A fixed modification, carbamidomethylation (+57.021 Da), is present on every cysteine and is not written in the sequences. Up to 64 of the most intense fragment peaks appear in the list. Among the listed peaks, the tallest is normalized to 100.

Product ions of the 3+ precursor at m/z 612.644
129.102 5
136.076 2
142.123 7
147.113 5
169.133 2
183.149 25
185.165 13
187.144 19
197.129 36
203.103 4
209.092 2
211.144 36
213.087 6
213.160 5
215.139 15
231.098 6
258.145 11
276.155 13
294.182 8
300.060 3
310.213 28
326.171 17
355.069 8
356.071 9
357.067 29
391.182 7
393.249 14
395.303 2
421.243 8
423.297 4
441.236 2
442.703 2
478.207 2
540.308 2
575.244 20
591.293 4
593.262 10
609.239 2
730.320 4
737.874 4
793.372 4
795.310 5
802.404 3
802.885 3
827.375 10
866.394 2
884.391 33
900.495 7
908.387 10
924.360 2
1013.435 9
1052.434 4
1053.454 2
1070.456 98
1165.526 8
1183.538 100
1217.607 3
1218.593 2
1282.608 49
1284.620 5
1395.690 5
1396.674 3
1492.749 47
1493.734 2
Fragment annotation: 147.11 y1 +K; 276.16 y2 +E; 391.18 y3 +D; 593.26 y4 +W(+15.99); 730.32 y5 +H; 827.38 y6 +P; 884.39 y7 +G; 442.70 y7^2+; 1013.44 y8 +E; 1070.46 y9 +G; 1183.54 y10 +L; 1282.61 y11 +V; 1395.69 y12 +L; 1492.75 y13 +P; 215.14 b2 +IT; 441.24 b4 +EP; 129.10 y1-H2O; 258.15 y2-H2O; 575.24 y4-H2O; 866.39 y7-H2O; 1052.43 y9-H2O; 1165.53 y10-H2O; 737.87 y13-H2O^2+; 802.40 y14-H2O^2+; 802.89 y14-NH3^2+; 197.13 b2-H2O; 326.17 b3-H2O; 187.14 a2; 183.15 int. PL-CO; 185.17 int. LV-CO; 203.10 int. TE-CO; 211.14 int. PL; 213.09 int. TE-H2O; 213.16 int. LV; 231.10 int. TE; 310.21 int. PLV; 423.30 int. PLVL
Candidate: ITEPLVLGEGPHW(+15.99)DEK
Chance of being right: 0.90
Mods: oxidation on W13 | Elemental formula: C83H126N20O27 | Cleavages seen: 14 of 15 | Taxon: Trichoplusia ni | Measured neutral mass: 1834.910 Da | Order not shown by the fragments: I1-T2

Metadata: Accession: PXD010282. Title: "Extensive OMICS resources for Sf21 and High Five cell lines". Species in the dataset: Spodoptera frugiperda and Trichoplusia ni. Enzyme used for proteolysis: trypsin. The software merged each recognised isotope cluster into one peak at charge 1.